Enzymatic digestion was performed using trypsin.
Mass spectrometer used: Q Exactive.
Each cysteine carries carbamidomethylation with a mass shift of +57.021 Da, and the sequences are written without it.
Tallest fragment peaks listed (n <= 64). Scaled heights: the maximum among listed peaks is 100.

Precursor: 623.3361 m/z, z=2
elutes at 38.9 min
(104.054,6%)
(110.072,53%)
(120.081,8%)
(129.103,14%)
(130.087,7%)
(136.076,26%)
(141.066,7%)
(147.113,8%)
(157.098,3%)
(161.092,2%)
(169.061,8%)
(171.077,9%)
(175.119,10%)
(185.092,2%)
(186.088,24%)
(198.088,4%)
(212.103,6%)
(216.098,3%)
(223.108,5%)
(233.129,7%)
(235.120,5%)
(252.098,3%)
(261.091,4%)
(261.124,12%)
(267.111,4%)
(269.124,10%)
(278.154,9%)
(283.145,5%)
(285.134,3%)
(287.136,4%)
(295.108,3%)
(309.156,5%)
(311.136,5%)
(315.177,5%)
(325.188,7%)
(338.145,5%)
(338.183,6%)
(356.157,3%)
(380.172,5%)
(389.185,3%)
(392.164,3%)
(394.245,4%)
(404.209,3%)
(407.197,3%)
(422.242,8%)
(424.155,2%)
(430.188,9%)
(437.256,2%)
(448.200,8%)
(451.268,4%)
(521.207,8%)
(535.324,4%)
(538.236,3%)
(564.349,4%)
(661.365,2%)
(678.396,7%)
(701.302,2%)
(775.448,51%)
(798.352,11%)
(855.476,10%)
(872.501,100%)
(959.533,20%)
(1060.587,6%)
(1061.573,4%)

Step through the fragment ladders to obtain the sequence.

The precursor is at m/z 623.3361, its charge is 2+, and its neutral mass is 1244.658 Da.

Start at 19.018 (water plus a proton) and follow the y series from the C-terminus:
y1 175.119: +156.101 = R
y2 338.183: +163.064 = Y
y3 451.268: +113.085 = L/I
y4 564.349: +113.081 = L/I
y5 678.396: +114.047 = N
y6 775.448: +97.052 = P
y7 872.501: +97.053 = P
y8 959.533: +87.032 = S
y9 1060.587: +101.054 = T
Going from the last y ion to the whole peptide (MH+): 185.08 = tentatively A + N, or G + Q, order unknown

b series, read from the N-terminus, starting from a proton (1.007):
b2 186.088: +185.081 = tentatively A + N, or G + Q, order unknown
b3 287.136: +101.048 = T

Result: <gap 185.081>TSPPNLLYR, incomplete where a mass is shown. Each L may be isoleucine.

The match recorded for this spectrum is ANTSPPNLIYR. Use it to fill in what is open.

185.081: AN, 185.080 by calculation
Calculated mass 1244.651 Da; observed 1244.658 Da.

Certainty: firm
Matched peaks:
- 136.076: imm. Y
- 157.098: int(SP-28)
- 169.061: b2-17
- 175.119: y1
- 185.092: int(SP)
- 186.088: b2
- 198.088: int(NT-18)
- 212.103: int(PN)
- 216.098: int(NT)
- 269.124: b3-18
- 287.136: b3
- 309.156: int(PPN)
- 325.188: int(PNL)
- 338.183: y2
- 356.157: b4-18
- 422.242: int(PPNL)
- 451.268: y3
- 535.324: int(PPNLI)
- 564.349: y4
- 661.365: y5-17
- 678.396: y5
- 775.448: y6
- 855.476: y7-17
- 872.501: y7
- 959.533: y8
- 1060.587: y9
Looks chimeric with: YFHPYMEMK/2 at m/z 623.28, with y1 147.113, y2 278.154, y3 407.197, b3 448.200, y4 538.236, y5 701.302, y6 798.352